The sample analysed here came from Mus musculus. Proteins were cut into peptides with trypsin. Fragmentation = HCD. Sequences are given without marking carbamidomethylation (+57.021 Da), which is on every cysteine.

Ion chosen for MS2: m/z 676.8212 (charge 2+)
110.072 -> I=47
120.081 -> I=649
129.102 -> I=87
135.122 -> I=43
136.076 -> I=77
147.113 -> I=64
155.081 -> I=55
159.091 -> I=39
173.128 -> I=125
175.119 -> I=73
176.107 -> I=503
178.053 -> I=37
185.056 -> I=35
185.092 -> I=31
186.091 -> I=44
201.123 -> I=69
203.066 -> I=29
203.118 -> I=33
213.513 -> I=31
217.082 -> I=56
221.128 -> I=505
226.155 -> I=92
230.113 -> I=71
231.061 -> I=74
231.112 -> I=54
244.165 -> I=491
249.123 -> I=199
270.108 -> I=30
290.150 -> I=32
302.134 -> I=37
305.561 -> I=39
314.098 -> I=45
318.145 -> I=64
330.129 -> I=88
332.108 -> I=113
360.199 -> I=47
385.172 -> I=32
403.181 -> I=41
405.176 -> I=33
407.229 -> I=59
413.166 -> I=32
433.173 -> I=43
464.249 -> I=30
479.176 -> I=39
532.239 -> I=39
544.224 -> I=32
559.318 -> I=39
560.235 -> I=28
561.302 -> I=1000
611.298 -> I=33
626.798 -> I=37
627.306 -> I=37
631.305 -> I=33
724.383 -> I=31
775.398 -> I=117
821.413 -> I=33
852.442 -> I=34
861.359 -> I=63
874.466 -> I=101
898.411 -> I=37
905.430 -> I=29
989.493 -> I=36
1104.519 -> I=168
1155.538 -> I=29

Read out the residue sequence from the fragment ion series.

The precursor is at m/z 676.8212, its charge is 2+, and its neutral mass is 1351.628 Da.

y-ion series, C-terminus onward, starting at 19.018 (water plus a proton):
y1 147.113: +128.095 = K
y2 244.165: +97.052 = P
y3 407.229: +163.064 = Y
y4 464.249: +57.020 = G
y5 561.302: +97.053 = P
y7 775.398: +214.096 = perhaps D + V (order unknown)
y8 874.466: +99.068 = V
y9 989.493: +115.027 = D
y10 1104.519: +115.026 = a gap consistent with D
Taking the last y ion from MH+ leaves 248.12 = perhaps F + T (order unknown)

Take a proton (1.007) as the start and read the b series from the N-terminus:
b2 249.123: +248.116 = perhaps F + T (order unknown)
b4 479.176: +230.053 = a gap consistent with D + D

Reading, N- to C-terminus: <gap 248.116><gap 115.026>DV<gap 214.096>PGYPK (unresolved stretches are given as masses).

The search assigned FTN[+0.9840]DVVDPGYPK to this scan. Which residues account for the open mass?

- FT: calculated 248.116, observed 248.116
- N[+0.9840]: calculated 115.027, observed 115.026
- VD: calculated 214.095, observed 214.096
The whole peptide comes to 1351.630 Da, against 1351.628 measured.

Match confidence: 0.99
Peak identities: immonium F = 120.081 | y1-H2O = 129.102 | immonium Y = 136.076 | y1 = 147.113 | int(PG) = 155.081 | int(N[+0.9840]D-CO) = 203.066 | int(TN[+0.9840]) = 217.082 | a2 = 221.128 | y2-H2O = 226.155 | int(N[+0.9840]D) = 231.061 | b2-H2O = 231.112 | y2 = 244.165 | b2 = 249.123 | int(DPG) = 270.108 | int(TN[+0.9840]D-H2O) = 314.098 | int(PGY) = 318.145 | int(N[+0.9840]DV) = 330.129 | int(TN[+0.9840]D) = 332.108 | y3 = 407.229 | int(DPGY) = 433.173 | y4 = 464.249 | b4 = 479.176 | b5-H2O = 560.235 | y5 = 561.302 | y7 = 775.398 | y8 = 874.466 | y9 = 989.493 | y10 = 1104.519